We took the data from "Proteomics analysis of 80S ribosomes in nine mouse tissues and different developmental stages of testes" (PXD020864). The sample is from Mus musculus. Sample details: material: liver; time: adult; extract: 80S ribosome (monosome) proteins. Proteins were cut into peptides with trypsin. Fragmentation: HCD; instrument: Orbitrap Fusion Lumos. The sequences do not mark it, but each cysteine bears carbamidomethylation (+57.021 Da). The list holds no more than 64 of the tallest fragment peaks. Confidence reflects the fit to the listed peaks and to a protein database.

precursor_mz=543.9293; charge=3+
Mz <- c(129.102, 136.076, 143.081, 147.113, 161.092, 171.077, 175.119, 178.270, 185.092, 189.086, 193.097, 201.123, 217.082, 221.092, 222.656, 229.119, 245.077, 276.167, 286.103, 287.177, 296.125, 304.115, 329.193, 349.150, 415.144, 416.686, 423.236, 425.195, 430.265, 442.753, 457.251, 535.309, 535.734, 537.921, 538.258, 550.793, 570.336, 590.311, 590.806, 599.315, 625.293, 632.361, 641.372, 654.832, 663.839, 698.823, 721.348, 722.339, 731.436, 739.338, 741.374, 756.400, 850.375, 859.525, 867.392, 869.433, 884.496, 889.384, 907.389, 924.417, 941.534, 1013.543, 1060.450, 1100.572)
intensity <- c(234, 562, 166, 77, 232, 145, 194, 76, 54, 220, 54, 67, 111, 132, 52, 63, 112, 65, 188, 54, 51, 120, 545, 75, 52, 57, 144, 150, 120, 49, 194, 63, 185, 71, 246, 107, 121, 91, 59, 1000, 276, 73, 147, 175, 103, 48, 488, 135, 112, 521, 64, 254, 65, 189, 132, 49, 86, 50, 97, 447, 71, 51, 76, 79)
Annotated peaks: y(1) 175.119 | y(3) 329.193 | y(4) 457.251 | y(5) 570.336 | y(6) 641.372 | y(7) 756.400 | y(8) 884.496 | y(8)++ 442.753 | y(9) 1013.543 | y(10) 1100.572 | y(10)++ 550.793 | y(11)++ 599.315 | y(12)++ 663.839 | y(13)++ 721.348 | b(2) 189.086 | b(3) 304.115 | b(10) 1060.450 | y(11)-H2O++ 590.311 | y(11)-NH3++ 590.806 | y(12)-H2O++ 654.832 | b(2)-H2O 171.077 | b(3)-H2O 286.103 | b(4)-H2O 415.144 | a(2) 161.092 | precursor-H2O+++ 537.921 | precursor-NH3+++ 538.258 | int(PS) 185.092 | int(TD) 217.082 | int(DE) 245.077
Match: STDEPSEKDALQPGR
Probability correct: 0.99
Molecular formula: C66H108N20O28; Calculated monoisotopic mass: 1628.7642 Da; Mass error: +1.2 ppm; Share of listed intensity explained: 53%; Backbone bonds with an ion: 12 of 14; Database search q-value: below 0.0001; Protein: Fructose-1,6-bisphosphatase 1 (Fbp1, Q9QXD6); Observed mass: 1628.766 Da; Order not shown by the fragments: S1-T2, P13-G14
Apparently also in the isolation window: YGQNSDFTR, 2+, precursor 544.24. Ions: b(2) 221.092 | y(2) 276.167 | b(3) 349.150 | y(3) 423.236 | y(5) 625.293 | y(6) 739.338 | y(7) 867.392 | y(8) 924.417